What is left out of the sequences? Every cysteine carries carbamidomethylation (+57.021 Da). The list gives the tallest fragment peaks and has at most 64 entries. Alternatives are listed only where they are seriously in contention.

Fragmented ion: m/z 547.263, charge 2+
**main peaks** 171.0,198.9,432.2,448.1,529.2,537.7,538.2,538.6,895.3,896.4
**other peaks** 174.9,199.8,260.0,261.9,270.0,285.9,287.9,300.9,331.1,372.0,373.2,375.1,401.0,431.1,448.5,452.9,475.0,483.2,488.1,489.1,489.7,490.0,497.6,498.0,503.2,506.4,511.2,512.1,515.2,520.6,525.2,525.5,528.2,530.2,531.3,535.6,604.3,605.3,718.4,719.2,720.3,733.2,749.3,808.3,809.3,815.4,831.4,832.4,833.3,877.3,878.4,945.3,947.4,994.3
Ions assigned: a2 171.0, b2 198.9, y8^2+ 448.1, y9^2+ 497.6, p-18^2+ 538.2, y5 604.3, y7 808.3, y7 isotope 809.3, b8 832.4, y8 895.3, y8 isotope 896.4, b9 947.4
Rank 1: VVSGM(ox)ENVDK, 99%
Share of listed intensity explained: 62%
Bond coverage: 6 of 9
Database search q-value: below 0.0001
Neutral mass: 1092.511 Da

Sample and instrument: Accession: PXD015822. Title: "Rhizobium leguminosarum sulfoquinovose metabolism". Species: Rhizobium cf. leguminosarum. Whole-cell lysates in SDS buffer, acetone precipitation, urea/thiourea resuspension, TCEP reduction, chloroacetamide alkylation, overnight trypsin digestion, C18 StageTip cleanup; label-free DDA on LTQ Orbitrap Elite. The sample: material: whole cell lysate; treatment: sulfoquinovose. The digestion used trypsin. Instrument: LTQ Orbitrap Elite (fragmentation by CID). Expect fragment mass errors of up to 0.5 m/z.